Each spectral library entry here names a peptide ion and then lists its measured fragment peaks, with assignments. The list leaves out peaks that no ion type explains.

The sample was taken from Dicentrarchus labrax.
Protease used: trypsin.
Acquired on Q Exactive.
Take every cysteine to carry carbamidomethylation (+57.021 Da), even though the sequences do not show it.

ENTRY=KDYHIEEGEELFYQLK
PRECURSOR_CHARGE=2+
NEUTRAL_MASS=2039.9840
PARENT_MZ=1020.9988
moz:147.113 int:33.4 ion:y1
moz:223.156 int:23.7 ion:HI-CO internal
moz:251.150 int:20.7 ion:HI internal
moz:260.196 int:62.5 ion:y2
moz:292.128 int:25.6 ion:YQ internal
moz:301.129 int:62.4 ion:YH internal
moz:370.244 int:27.5 ion:y3-H2O
moz:371.229 int:27.9 ion:y3-NH3
moz:388.256 int:30.9 ion:y3
moz:416.155 int:33.8 ion:DYH internal
moz:544.251 int:80.5 ion:b4
moz:551.319 int:73.3 ion:y4
moz:615.767 int:27.3 ion:b10²⁺
moz:629.339 int:44.9 ion:a5
moz:657.336 int:35.4 ion:b5
moz:698.387 int:25.6 ion:y5
moz:786.378 int:24.1 ion:b6
moz:915.416 int:29.8 ion:b7
moz:940.517 int:25.8 ion:y7
moz:1126.578 int:40.2 ion:y9
moz:1230.525 int:37.3 ion:b10
moz:1255.620 int:28.7 ion:y10
moz:1343.609 int:40.3 ion:b11
moz:1384.669 int:100.0 ion:y11
moz:1497.749 int:67.5 ion:y12
Chance of being right: 0.99

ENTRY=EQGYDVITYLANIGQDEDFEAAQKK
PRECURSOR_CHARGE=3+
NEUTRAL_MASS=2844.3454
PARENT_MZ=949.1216
moz:215.139 int:12.2 ion:IT internal
moz:221.092 int:12.0 ion:GY internal
moz:237.124 int:12.2 ion:TY-CO internal
moz:240.097 int:50.5 ion:b2-H2O
moz:258.109 int:17.0 ion:b2
moz:265.119 int:14.8 ion:TY internal
moz:279.098 int:12.6 ion:YD internal
moz:297.119 int:41.2 ion:b3-H2O
moz:299.171 int:15.0 ion:LAN internal
moz:336.119 int:45.9 ion:GYD internal
moz:360.193 int:15.0 ion:ITY-H2O internal
moz:378.202 int:21.2 ion:ITY internal
moz:460.182 int:28.3 ion:b4-H2O
moz:474.303 int:18.0 ion:y4
moz:545.341 int:28.7 ion:y5
moz:575.209 int:61.4 ion:b5-H2O
moz:674.278 int:19.8 ion:b6-H2O
moz:674.381 int:22.6 ion:y6
moz:821.450 int:23.6 ion:y7
moz:832.400 int:11.6 ion:y15²⁺
moz:936.477 int:16.3 ion:y8
moz:970.472 int:10.6 ion:y17²⁺
moz:1065.523 int:14.8 ion:y9
moz:1077.544 int:11.8 ion:y19²⁺
moz:1180.549 int:22.4 ion:y10
moz:1291.581 int:12.0 ion:y11-NH3
moz:1365.627 int:100.0 ion:y12
moz:1478.708 int:26.2 ion:y13
moz:1592.764 int:25.2 ion:y14
moz:1663.785 int:28.1 ion:y15
moz:1776.862 int:10.5 ion:y16
Chance of being right: 0.99

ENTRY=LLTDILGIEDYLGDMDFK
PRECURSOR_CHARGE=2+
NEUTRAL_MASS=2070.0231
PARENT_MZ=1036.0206
moz:147.113 int:13.3 ion:y1
moz:199.181 int:66.7 ion:a2
moz:201.124 int:14.2 ion:DI-CO internal
moz:217.083 int:18.4 ion:TD internal
moz:227.176 int:70.5 ion:b2
moz:229.119 int:14.5 ion:DI internal
moz:284.197 int:14.7 ion:ILG internal
moz:294.182 int:27.3 ion:y2
moz:312.156 int:14.9 ion:LTD-H2O internal
moz:328.224 int:13.2 ion:b3
moz:330.166 int:69.4 ion:LTD internal
moz:342.202 int:15.4 ion:DIL internal
moz:408.141 int:10.8 ion:EDY internal
moz:409.208 int:13.4 ion:y3
moz:415.256 int:18.1 ion:a4
moz:425.240 int:29.2 ion:b4-H2O
moz:443.251 int:92.3 ion:b4
moz:528.339 int:26.9 ion:a5
moz:538.324 int:23.3 ion:b5-H2O
moz:540.250 int:32.1 ion:y4
moz:556.336 int:36.9 ion:b5
moz:655.275 int:12.1 ion:y5
moz:712.298 int:51.4 ion:y6
moz:726.440 int:11.4 ion:b7
moz:825.383 int:24.3 ion:y7
moz:988.447 int:29.5 ion:y8
moz:1103.474 int:19.5 ion:y9
moz:1214.507 int:11.4 ion:y10-H2O
moz:1232.517 int:53.6 ion:y10
moz:1345.603 int:19.9 ion:y11
moz:1402.623 int:100.0 ion:y12
moz:1515.707 int:48.1 ion:y13
Chance of being right: 0.99

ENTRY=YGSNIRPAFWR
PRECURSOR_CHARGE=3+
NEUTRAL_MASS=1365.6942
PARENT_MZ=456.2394
moz:112.087 int:3.4 ion:immonium R-NH3
moz:120.081 int:10.4 ion:immonium F
moz:136.076 int:100.0 ion:immonium Y
moz:145.061 int:3.3 ion:GS internal
moz:158.092 int:3.5 ion:y1-NH3
moz:159.092 int:8.1 ion:immonium W
moz:175.119 int:16.7 ion:y1
moz:193.097 int:5.5 ion:a2
moz:221.092 int:4.3 ion:b2
moz:259.104 int:2.5 ion:GSN internal
moz:344.172 int:2.3 ion:y2-NH3
moz:473.274 int:2.6 ion:y7²⁺
moz:521.783 int:2.3 ion:y8-NH3²⁺
moz:530.294 int:3.3 ion:y8²⁺
moz:573.812 int:15.7 ion:y9²⁺
moz:593.316 int:6.9 ion:y10-H2O²⁺
moz:602.322 int:57.9 ion:y10²⁺
moz:676.356 int:19.5 ion:y5
moz:815.435 int:4.8 ion:y6-NH3
Chance of being right: 0.99